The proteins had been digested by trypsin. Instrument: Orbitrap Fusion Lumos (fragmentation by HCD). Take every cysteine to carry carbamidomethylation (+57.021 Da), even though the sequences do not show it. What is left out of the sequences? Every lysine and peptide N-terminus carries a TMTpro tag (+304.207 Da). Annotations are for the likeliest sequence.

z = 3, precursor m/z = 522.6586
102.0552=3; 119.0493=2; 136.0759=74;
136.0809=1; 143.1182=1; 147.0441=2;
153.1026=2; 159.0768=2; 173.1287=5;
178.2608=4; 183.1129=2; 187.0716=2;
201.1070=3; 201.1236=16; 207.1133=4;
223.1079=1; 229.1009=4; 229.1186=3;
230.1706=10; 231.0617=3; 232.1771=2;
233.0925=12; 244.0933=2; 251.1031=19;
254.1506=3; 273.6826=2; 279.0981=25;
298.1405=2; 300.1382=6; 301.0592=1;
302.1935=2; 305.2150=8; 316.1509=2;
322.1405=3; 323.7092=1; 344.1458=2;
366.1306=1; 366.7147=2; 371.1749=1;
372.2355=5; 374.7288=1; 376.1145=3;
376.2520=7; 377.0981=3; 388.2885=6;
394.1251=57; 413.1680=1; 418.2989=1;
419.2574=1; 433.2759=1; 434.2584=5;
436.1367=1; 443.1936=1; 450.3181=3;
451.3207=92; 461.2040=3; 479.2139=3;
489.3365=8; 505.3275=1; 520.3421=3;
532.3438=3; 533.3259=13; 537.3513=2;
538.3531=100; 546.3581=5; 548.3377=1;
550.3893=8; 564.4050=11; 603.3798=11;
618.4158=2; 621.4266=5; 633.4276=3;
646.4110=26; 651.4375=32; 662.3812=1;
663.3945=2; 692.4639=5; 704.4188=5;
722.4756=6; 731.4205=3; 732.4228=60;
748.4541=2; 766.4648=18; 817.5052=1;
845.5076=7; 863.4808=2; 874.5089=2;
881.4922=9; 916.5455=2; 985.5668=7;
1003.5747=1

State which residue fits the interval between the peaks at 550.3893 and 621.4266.
Gap of 71.0373 observed, consistent with residue mass 71.0371 for alanine (A).

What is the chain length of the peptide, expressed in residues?
Residue count: 9.

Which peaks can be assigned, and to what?
y(1) +K (451.3207); y(2) +V (550.3893); y(3) +A (621.4266); y(4) +A (692.4639); b(1) +E (434.2584); b(2) +V (533.3259); b(3) +I (646.4110); b(5) +PM (874.5089); a(2) (505.3275); a(3) (618.4158); imm(E) (102.0552); whole tag (305.2150)

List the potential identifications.
EVIPMAAVK
Assignment confidence: 99%
Close rivals: none
Further peaks fit a co-eluting peptide: AIGGELASIK (3+), giving b(2) (489.3365); b(3) (546.3581); y(2) (564.4050); b(4) (603.3798); y(3) (651.4375); y(4) (722.4756); b(5) (732.4228); b(6) (845.5076); b(7) (916.5455); b(8) (1003.5747)